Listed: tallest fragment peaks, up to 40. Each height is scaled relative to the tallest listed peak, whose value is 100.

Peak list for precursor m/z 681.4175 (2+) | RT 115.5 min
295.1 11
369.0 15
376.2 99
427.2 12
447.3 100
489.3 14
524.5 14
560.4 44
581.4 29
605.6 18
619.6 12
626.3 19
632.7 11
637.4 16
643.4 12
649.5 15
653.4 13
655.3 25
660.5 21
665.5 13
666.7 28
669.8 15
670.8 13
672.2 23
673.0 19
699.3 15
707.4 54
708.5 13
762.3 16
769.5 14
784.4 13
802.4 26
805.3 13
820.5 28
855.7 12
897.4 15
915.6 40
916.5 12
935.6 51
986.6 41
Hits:
1) VTLLDLM[Oxidation]IAK[TMT6plex] | high
Mods: oxidation on M7 and a TMT 6/10/11-plex tag on K10; Monoisotopic mass: 1360.8203 Da; Bonds covered: 7 of 9; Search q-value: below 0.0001; Protein match: Ataxin-10 (ATXN10, Q9UBB4)
Fragment matches: 376.2 is y1, 427.2 is b4, 447.3 is y2, 560.4 is y3, 581.4 is y8^2+, 637.4 is b6-H2O, 655.3 is b6, 707.4 is y4, 708.5 is y4 iso1, 784.4 is b7-H2O, 802.4 is b7, 820.5 is y5, 915.6 is b8, 916.5 is b8 iso1, 935.6 is y6, 986.6 is b9

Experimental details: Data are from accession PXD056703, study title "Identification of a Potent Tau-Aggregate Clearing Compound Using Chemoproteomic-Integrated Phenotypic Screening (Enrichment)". Biological source: Homo sapiens. Experimental condition: strain: SH-SY5Y; material: cell lysate; extract: streptavidin enrichment of probe-labelled proteins. Protease for the digest: trypsin. Fragmentation by CID; spectra measured on Orbitrap Fusion Lumos. Fragment tolerance: 0.5 m/z.